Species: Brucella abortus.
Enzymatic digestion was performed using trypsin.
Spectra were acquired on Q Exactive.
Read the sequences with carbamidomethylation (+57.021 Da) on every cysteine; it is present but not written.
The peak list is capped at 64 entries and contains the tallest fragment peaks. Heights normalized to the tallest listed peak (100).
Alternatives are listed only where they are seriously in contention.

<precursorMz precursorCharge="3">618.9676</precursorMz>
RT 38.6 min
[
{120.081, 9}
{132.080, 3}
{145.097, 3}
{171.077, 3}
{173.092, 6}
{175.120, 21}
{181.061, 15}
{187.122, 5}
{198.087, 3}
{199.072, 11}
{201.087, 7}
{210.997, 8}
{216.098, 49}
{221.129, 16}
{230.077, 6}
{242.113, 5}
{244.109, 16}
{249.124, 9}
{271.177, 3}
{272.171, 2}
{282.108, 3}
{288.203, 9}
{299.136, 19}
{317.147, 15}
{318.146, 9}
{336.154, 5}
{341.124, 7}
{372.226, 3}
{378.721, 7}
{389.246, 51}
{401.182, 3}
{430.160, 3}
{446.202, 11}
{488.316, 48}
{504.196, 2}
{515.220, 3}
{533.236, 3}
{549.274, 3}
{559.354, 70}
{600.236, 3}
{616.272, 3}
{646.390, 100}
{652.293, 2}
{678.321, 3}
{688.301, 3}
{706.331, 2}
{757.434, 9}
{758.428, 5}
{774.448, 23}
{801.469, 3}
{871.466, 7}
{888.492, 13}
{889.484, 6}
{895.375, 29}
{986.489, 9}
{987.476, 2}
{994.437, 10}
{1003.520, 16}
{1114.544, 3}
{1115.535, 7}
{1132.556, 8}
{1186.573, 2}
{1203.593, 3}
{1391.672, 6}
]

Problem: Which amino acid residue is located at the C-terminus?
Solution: Arginine, i.e. R.

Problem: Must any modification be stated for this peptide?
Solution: No reportable modification.

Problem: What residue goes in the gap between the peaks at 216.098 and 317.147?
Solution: For a gap of 101.049, the match is threonine (T), with residue mass 101.048.

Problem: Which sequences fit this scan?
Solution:
  SQTFSTAEDNQSAVTIR - 99%

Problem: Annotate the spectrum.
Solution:
* 646.390 = y6
* 559.354 = y5
* 389.246 = y3
* 216.098 = b2
* 488.316 = y4
* 774.448 = y7
* 175.120 = y1
* 299.136 = b3-H2O
* 221.129 = int TF-CO
* 1003.520 = y9
* 317.147 = b3
* 888.492 = y8
* 199.072 = b2-NH3
* 446.202 = b4-H2O
* 757.434 = y7-NH3
* 986.489 = y9-NH3
* 318.146 = int TFS-H2O
* 249.124 = int TF
* 120.081 = immonium F
* 288.203 = y2
* 1132.556 = y10
* 871.466 = y8-NH3
* 378.721 = y7-H2O++
* 1115.535 = y10-NH3
* 201.087 = int AE
* 230.077 = int DN
* 173.092 = int TA
* 1391.672 = y13
* 336.154 = int TFS
* 372.226 = y3-NH3
* 1203.593 = y11
* 145.097 = int TA-CO
* 198.087 = b2-H2O
* 533.236 = b5-H2O
* 271.177 = y2-NH3
* 430.160 = int AEDN
* 1114.544 = y10-H2O
* 1186.573 = y11-NH3
* 652.293 = b6
Another precursor seems to contribute: GWVGCEYNPR (2+), giving b2 244.109, y2 272.171, y4 549.274, y5 678.321, y7 895.375, y8 994.437